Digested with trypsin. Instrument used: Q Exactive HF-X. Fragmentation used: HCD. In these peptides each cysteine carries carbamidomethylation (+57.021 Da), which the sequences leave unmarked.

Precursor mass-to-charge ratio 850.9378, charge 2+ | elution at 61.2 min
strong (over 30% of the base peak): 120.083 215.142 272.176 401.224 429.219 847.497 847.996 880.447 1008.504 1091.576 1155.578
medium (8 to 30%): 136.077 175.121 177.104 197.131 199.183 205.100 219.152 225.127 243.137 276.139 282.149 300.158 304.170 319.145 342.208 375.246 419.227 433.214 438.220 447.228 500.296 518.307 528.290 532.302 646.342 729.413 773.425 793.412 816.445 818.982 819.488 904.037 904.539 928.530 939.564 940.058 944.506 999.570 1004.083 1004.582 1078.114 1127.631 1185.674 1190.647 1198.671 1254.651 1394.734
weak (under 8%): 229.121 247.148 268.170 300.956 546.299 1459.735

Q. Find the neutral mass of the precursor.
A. Subtract 1.00728 from the m/z and multiply the result by 2: 1699.861 Da.

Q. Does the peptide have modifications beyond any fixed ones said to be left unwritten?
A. Yes, it has oxidation on M12.

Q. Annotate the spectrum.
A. 175.121 = y1 +R | 272.176 = y2 +P | 532.302 = y4 +LM[Oxidation] | 646.342 = y5 +N | 793.412 = y6 +F | 880.447 = y7 +S | 1008.504 = y8 +Q | 1155.578 = y9 +F | 1254.651 = y10 +V | 243.137 = b2 +EI | 300.158 = b3 +G | 447.228 = b4 +F | 546.299 = b5 +V | 729.413 = y6-CH4SO | 816.445 = y7-CH4SO | 944.506 = y8-CH4SO | 1091.576 = y9-CH4SO | 1190.647 = y10-CH4SO | 1394.734 = y12-CH4SO | 225.127 = b2-H2O | 282.149 = b3-H2O | 429.219 = b4-H2O | 528.290 = b5-H2O | 215.142 = a2 | 518.307 = a5 | 177.104 = GF-CO internal | 205.100 = GF internal | 219.152 = FV-CO internal | 247.148 = FV internal | 276.139 = FQ internal | 304.170 = GFV internal | 120.083 = F immonium

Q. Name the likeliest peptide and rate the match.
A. EIGFVFQSFNLM[Oxidation]PR
Chance of being right: 99%